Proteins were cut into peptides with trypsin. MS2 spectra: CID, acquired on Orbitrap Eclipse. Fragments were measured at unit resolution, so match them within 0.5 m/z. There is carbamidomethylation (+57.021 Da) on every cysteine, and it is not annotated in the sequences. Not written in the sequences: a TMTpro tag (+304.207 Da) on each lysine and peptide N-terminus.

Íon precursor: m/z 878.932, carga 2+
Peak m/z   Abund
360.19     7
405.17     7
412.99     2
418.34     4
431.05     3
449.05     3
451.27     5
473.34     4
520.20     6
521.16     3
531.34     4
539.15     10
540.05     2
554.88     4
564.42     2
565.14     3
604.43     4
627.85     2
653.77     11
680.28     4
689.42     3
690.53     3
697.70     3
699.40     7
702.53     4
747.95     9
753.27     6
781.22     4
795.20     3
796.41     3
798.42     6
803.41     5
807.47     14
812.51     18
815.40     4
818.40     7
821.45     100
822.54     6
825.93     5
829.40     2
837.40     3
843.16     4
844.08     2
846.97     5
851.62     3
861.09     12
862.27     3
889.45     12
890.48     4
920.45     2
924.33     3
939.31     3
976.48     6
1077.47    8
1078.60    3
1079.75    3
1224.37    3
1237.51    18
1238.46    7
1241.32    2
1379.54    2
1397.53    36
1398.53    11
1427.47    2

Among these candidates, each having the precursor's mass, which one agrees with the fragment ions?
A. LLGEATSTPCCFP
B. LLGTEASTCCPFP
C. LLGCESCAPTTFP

B

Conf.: 0.99
Fragment ions:
y3	360.19
y4	520.20
y5	680.28
y6	781.22
y8	939.31
b1	418.34
b2	531.34
b4	689.42
b5	818.40
b6	889.45
b7	976.48
b8	1077.47
b9	1237.51
b10	1397.53
b10-H2O	1379.54
y4 iso1	521.16
b6 iso1	890.48
b8 iso1	1078.60
b9 iso1	1238.46
b10 iso1	1398.53